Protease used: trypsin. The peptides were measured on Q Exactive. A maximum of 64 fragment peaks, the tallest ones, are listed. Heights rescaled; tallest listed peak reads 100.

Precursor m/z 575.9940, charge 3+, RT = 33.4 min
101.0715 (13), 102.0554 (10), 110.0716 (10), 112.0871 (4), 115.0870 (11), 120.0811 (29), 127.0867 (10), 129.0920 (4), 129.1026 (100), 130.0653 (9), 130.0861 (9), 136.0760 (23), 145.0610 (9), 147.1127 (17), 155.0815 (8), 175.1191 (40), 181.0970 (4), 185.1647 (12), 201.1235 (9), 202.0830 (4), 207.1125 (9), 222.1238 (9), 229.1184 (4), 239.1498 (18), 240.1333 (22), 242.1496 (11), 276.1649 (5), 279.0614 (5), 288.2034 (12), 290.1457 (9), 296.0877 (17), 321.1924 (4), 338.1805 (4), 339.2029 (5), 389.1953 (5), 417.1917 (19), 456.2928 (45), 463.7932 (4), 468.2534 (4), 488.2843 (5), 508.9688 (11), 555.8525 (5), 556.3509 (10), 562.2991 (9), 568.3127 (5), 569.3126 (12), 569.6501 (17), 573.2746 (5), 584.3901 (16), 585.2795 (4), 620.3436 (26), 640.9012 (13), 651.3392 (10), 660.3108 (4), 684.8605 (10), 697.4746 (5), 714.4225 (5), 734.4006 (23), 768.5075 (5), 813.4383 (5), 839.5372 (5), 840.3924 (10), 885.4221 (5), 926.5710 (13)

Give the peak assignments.
175.1191 = y1, 288.2034 = y2, 456.2928 = y4, 584.3901 = y5, 697.4746 = y6, 768.5075 = y7, 839.5372 = y8, 926.5710 = y9, 463.7932 = y9++, 555.8525 = y11++, 640.9012 = y13++, 714.4225 = y14++, 508.9688 = y15+++, 145.0610 = b2, 202.0830 = b3, 242.1496 = internal-GLA, 112.0871 = imm R-NH3

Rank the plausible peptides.
1. SGGPM[Oxidation]GLAISAALKPALR: 0.98